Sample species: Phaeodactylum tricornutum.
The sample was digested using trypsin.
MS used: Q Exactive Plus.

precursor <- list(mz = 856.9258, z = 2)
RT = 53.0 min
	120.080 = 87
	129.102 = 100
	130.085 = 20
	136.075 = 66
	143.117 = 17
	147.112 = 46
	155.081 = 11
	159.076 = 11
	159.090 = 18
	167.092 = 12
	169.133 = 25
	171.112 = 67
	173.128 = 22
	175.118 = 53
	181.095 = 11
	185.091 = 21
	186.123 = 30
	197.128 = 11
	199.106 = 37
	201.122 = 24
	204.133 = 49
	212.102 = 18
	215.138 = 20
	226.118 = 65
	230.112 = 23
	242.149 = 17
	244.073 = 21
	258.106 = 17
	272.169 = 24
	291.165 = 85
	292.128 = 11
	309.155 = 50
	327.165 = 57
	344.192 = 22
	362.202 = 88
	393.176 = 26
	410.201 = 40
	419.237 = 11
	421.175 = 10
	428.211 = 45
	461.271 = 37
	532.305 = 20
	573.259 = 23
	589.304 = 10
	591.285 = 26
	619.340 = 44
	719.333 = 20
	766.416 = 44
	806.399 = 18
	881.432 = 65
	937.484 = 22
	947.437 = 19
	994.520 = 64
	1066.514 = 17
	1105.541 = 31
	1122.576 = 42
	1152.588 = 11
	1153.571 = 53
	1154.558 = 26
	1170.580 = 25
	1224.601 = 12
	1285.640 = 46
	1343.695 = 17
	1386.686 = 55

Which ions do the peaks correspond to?
147.11 y1 +K | 204.13 y2 +G | 291.17 y3 +S | 362.20 y4 +A | 461.27 y5 +V | 532.31 y6 +A | 619.34 y7 +S | 766.42 y8 +F | 881.43 y9 +D | 994.52 y10 +I | 1122.58 y11 +Q | 1285.64 y12 +Y | 1386.69 y13 +T | 806.40 y15 2+ +PQ | 199.11 b2 +TP | 327.17 b3 +Q | 428.21 b4 +T | 719.33 b6 +YQ | 947.44 b8 +ID | 129.10 y1-H2O | 130.09 y1-NH3 | 186.12 y2-H2O | 344.19 y4-H2O | 1105.54 y11-NH3 | 181.10 b2-H2O | 309.16 b3-H2O | 410.20 b4-H2O | 573.26 b5-H2O | 171.11 a2 | 159.08 int(SA) | 212.10 int(QT-H2O) | 226.12 int(PQ) | 230.11 int(QT) | 242.15 int(QI) | 292.13 int(YQ) | 393.18 int(QTY) | 120.08 imm F | 136.08 imm Y

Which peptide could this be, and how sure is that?
TPQTYQIDFSAVASGK
Confidence: 99%

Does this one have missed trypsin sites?
No site was missed.

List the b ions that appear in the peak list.
b2, b3, b4, b6 and b8.